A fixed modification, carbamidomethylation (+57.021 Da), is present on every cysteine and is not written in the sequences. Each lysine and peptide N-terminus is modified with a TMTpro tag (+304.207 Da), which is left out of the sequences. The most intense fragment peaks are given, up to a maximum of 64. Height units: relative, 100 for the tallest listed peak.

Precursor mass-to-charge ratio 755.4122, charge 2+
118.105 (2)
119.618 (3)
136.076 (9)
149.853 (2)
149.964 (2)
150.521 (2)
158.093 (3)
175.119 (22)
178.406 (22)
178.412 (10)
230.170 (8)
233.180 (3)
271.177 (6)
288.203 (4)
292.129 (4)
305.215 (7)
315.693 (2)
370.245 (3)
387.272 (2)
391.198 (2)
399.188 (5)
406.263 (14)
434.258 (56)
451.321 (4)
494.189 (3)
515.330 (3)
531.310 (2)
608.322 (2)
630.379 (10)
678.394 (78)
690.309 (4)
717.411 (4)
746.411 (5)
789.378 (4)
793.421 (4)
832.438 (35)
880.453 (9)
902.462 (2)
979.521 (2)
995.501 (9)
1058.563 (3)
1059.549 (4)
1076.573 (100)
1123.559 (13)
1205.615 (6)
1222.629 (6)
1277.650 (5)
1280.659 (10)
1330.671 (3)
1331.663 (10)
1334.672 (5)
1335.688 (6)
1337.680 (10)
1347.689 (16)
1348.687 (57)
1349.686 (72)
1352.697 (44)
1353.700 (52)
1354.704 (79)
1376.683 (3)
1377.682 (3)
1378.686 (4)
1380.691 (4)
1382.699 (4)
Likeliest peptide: EPVSDYQVLR
P(correct): 0.99
Other candidates: n/a
Modified residues: only the fixed ones; Molecular formula: C61[13C]7H109N15[15N]2O21; Calculated mass: 1508.8159 Da; Matched intensity: 48%; Bonds covered: 9 of 9; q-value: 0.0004; Source protein: Transcription initiation factor TFIID subunit 8 (TAF8, Q7Z7C8); Residues: 167-176; Residues whose order the peaks leave open: none
Interpreted peaks:
- 1076.573: y9
- 678.394: y5
- 434.258: b1
- 832.438: b5
- 175.119: y1
- 406.263: a1
- 1123.559: b7
- 630.379: b3
- 995.501: b6
- 136.076: immonium Y
- 880.453: y7
- 305.215: whole tag
- 1222.629: b8
- 271.177: y2-NH3
- 746.411: precursor-H2O²⁺
- 399.188: int PVSD
- 690.309: int PVSDYQ
- 292.129: int YQ
- 793.421: y6
- 717.411: b4
- 288.203: y2
- 1059.549: y9-NH3
- 1058.563: y9-H2O
- 515.330: y4
- 370.245: y3-NH3
- 494.189: int SDYQ
- 158.093: y1-NH3
- 979.521: y8
- 387.272: y3
- 391.198: int YQV
- 531.310: b2

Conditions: The analysed material came from Homo sapiens. Sample conditions: strain: HCT116; material: cell lysate; extract: soluble fraction after 48-58 °C heat gradient; multiplexed treatments: water control, O-acetyl-ADP-ribose, ADP-ribose, nicotinamide, NAD, AMP (1 mM each). The peptides result from digestion with trypsin. Run on Orbitrap Fusion Lumos, fragmented with HCD.